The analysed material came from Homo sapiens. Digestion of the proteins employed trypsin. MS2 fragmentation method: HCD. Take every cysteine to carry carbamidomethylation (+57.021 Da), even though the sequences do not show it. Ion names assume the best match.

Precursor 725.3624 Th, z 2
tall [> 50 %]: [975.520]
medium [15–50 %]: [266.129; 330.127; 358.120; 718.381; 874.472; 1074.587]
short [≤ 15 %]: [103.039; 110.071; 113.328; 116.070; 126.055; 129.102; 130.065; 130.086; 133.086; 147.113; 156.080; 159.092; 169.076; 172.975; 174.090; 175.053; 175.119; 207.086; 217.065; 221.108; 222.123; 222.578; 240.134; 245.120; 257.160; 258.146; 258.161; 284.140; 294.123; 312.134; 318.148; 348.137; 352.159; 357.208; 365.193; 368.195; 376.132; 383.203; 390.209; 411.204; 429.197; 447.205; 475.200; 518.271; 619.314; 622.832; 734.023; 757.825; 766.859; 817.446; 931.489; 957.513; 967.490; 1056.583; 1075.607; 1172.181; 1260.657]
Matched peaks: 175.119 = y1+, 390.209 = y4+, 518.271 = y5+, 619.314 = y6+, 718.381 = y7+, 817.446 = y8+, 874.472 = y9+, 975.520 = y10+, 1074.587 = y11+, 1260.657 = y12+, 376.132 = b2+, 475.200 = b3+, 957.513 = y10-H2O+, 1056.583 = y11-H2O+, 312.134 = b2-CH4SO+, 358.120 = b2-H2O+, 411.204 = b3-CH4SO+, 348.137 = a2+, 447.205 = a3+, 240.134 = int VTG-H2O, 258.146 = int VTG, 159.092 = immonium W
Possible sequences:
- [Acetyl]-M[Oxidation]WVTGVVTQGASR [99%]
PTMs: acetylation on the N-terminus and oxidation on M1
Elemental formula: C62H100N18O20S
Theoretical neutral mass: 1448.7082 Da
Precursor error: +1.4 ppm
Explained intensity: 64%
Bonds covered: 10 of 12
Source protein: Lactadherin (MFGE8, Q08431)
Measured neutral mass: 1448.710 Da